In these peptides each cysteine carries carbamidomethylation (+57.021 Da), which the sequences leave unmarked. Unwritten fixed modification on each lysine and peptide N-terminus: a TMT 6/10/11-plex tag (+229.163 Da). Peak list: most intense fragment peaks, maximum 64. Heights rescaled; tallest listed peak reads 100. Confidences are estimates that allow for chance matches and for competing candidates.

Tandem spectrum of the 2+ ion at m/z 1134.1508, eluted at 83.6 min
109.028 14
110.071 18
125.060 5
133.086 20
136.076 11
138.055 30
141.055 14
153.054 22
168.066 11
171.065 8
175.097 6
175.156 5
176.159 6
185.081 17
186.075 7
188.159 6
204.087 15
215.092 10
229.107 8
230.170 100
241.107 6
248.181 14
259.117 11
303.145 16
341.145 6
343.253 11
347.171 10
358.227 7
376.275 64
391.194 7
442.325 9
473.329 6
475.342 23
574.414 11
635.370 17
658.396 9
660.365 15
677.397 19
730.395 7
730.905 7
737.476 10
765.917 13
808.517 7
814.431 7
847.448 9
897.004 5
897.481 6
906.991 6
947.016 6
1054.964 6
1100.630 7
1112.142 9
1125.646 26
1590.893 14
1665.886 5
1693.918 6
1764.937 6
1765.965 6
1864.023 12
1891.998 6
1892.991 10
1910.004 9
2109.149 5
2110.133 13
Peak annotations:
m/z 376.275: y1 +K
m/z 475.342: y2 +V
m/z 574.414: y3 +V
m/z 737.476: y4 +Y
m/z 808.517: y5 +A
m/z 1590.893: y12
m/z 358.227: b1 +Q
m/z 677.397: b3 +YR
m/z 730.395: b10^2
m/z 765.917: b11^2 +A
m/z 1693.918: b12 +Y
m/z 847.448: b12^2
m/z 1891.998: b14 +VV
m/z 947.016: y14-NH3^2
m/z 660.365: b3-NH3
m/z 1665.886: a12
m/z 1864.023: a14
m/z 1125.646: precursor-NH3^2
m/z 136.076: imm(Y)
m/z 230.170: whole tag
m/z 1892.991: b14 M+1
Proposed peptides:
#1 QYRPPSTWLTAYVVK (prob. 0.99)
Modified residues: only the fixed ones
Theoretical neutral mass: 2266.2880 Da
Error: -0.4 ppm
Order not shown by the fragments: Y2-R3, P4-T10

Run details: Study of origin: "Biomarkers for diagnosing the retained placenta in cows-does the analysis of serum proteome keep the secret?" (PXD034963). Sample from Bos taurus. The study asked whether the serum proteome of dairy cows reveals biomarkers of retained placenta. Serum collected 12-24 h after calving from 9 cows with retained placenta and 6 with physiologic puerperium was compared by TMT-labelled LC-MS/MS, with each run holding five samples plus a pooled internal standard. Recorded for this sample: material: serum; time: 12-24 h after calving; mixed groups: retained placenta and physiologic puerperium samples plus pooled internal standard. Cleaved with trypsin. Source instrument: Q Exactive.